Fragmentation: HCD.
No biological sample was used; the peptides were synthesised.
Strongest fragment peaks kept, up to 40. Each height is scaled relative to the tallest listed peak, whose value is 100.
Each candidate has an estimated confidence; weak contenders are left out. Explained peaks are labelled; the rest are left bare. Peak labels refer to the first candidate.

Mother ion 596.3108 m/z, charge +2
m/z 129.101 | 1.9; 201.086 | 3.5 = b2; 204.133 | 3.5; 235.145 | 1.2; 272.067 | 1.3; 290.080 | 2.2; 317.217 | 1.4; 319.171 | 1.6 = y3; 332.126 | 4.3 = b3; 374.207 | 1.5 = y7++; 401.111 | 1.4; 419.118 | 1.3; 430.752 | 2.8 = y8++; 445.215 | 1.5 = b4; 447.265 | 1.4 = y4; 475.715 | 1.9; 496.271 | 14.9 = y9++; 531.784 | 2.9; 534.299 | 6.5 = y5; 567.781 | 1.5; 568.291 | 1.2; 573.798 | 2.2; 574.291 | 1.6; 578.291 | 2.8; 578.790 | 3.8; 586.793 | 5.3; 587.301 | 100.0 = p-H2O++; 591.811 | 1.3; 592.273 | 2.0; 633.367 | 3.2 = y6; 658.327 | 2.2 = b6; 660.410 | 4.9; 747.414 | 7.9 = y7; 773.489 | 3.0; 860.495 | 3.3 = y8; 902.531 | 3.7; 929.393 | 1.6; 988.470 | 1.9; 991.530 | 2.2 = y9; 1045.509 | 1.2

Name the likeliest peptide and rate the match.
AEMLNVSKSGR [99%]

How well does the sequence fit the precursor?
The expected m/z is 596.3112, making the error -0.6 ppm.